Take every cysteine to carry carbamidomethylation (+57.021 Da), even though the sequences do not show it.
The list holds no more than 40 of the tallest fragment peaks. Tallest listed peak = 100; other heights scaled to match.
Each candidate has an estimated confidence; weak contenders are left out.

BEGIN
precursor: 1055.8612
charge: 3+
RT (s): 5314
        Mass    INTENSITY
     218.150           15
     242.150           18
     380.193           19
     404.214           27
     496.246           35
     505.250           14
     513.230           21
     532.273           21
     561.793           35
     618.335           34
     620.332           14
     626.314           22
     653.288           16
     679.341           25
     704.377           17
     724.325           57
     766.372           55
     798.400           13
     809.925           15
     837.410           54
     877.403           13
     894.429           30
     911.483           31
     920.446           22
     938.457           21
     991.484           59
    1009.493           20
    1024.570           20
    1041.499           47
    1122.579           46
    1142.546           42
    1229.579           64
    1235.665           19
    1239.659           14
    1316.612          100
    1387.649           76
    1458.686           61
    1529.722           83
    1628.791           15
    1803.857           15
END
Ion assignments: 218.150 [y2] | 242.150 [int. LQ] | 380.193 [b4] | 404.214 [y4] | 513.230 [int. PAGSEA] | 532.273 [y5] | 653.288 [b7] | 679.341 [y6] | 724.325 [b8] | 766.372 [y7] | 837.410 [b9] | 877.403 [y8-NH3] | 894.429 [y8] | 920.446 [b10-H2O] | 938.457 [b10] | 991.484 [b11-H2O] | 1009.493 [b11] | 1041.499 [y9] | 1122.579 [b12] | 1142.546 [y10] | 1229.579 [y11] | 1235.665 [b13] | 1316.612 [y12] | 1387.649 [y13] | 1458.686 [y14] | 1529.722 [y15] | 1628.791 [y16]
Ranked matches:
1. (+26.02)-NAPAGSEAITALLQSSVAAASSTFQSFQDAAK (prob. 0.60)

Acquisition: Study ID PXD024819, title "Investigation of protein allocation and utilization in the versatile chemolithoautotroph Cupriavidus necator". Source organism: Cupriavidus necator H16. The sample: strain: H16 (DSM 428); genome: GCA_000009285.2; material: whole cells; setting: chemostat steady state; medium: minimal medium, ammonium limitation (fructose carbon source); dilution rate: 0.20 per hour. Proteins were proteolysed with trypsin. MS/MS on Q Exactive HF, fragmentation by HCD.